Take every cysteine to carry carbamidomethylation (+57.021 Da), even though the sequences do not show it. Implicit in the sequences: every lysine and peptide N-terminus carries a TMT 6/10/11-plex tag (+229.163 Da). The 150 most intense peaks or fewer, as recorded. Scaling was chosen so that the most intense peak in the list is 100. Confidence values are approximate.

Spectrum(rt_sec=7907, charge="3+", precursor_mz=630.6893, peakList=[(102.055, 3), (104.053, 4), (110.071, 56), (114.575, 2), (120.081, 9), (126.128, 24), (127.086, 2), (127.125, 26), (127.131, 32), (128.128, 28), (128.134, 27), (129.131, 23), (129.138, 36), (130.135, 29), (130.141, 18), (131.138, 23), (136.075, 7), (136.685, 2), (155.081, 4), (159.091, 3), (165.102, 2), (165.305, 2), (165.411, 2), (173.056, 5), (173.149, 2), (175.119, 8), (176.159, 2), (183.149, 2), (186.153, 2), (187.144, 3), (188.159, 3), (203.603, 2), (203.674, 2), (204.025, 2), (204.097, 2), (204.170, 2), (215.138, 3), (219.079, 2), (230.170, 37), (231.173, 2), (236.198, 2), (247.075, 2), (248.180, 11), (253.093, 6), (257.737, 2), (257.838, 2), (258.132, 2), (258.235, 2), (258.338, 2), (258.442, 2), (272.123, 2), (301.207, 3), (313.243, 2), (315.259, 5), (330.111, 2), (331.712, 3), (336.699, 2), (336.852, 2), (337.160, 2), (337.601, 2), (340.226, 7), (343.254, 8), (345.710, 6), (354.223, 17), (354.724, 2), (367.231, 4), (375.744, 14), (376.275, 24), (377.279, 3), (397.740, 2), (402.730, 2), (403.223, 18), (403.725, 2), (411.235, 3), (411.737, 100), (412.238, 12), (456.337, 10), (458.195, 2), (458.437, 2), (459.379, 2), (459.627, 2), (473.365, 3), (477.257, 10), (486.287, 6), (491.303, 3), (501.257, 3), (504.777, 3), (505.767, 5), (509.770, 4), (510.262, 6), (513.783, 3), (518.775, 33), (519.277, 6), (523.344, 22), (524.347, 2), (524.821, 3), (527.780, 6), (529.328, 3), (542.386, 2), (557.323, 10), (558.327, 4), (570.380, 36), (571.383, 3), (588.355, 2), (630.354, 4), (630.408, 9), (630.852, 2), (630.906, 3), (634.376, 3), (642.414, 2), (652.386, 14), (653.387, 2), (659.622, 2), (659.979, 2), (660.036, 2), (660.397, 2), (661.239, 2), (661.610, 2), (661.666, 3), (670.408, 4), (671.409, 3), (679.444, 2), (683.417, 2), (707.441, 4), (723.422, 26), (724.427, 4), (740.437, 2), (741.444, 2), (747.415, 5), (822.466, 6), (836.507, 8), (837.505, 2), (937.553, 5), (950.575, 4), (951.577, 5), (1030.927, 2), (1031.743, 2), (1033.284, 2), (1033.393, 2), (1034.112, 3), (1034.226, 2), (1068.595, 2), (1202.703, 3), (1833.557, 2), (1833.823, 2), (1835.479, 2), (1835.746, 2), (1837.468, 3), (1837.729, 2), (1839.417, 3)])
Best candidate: ILNHDMTLAEFK
Confidence: very strong, 99%
Other possibilities: none
Mods: only the fixed ones
Chemical formula: C80[13C]8H142N18[15N]2O23S
Monoisotopic mass: 1889.0487 Da
Intensity explained: 74%
Bonds covered: 11 of 11
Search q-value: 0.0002
Precursor neutral mass: 1889.046 Da
Labelled peaks: b(5)++ (411.737), immonium H (110.071), cleaved tag (230.170), tag reporter (129.138), b(3)+ (570.380), b(7)-H2O++ (518.775), tag reporter (127.131), tag reporter (130.135), tag reporter (128.128), tag reporter (128.134), y(4)+ (723.422), tag reporter (127.125), tag reporter (126.128), y(1)+ (376.275), tag reporter (129.131), tag reporter (131.138), y(2)+ (523.344), tag reporter (130.141), b(5)-NH3++ (403.223), b(4)++ (354.223), y(3)+ (652.386), b(5)++ isotope (412.238), b(6)++ (477.257), b(2)+ (456.337), immonium F (120.081), b(1)+ (343.254), y(5)+ (836.507), b(4)-NH3++ (345.710), b(7)-H2O++ isotope (519.277), b(5)+ (822.466), int. HD (253.093), b(7)++ (527.780), y(6)+ (937.553), a(1)+ (315.259), y(4)+ isotope (724.427), b(4)+ (707.441), immonium M (104.053), immonium E (102.055), b(3)+ isotope (571.383), y(3)-H2O+ (634.376), int. TL-CO (187.144), int. TL (215.138), y(1)+ isotope (377.279), a(3)+ (542.386), b(5)-H2O++ (402.730), b(4)++ isotope (354.724), y(7)+ (1068.595), cleaved tag isotope (231.173), int. DM-CO (219.079), int. DM (247.075), y(2)+ isotope (524.347), y(3)+ isotope (653.387), a(4)+ (679.444), y(5)+ isotope (837.505), b(5)-NH3++ isotope (403.725)

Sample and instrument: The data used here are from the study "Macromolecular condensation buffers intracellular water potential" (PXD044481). The sample was obtained from Mus musculus. Proteins were proteolysed with trypsin. Acquisition details: instrument Q Exactive, fragmentation HCD.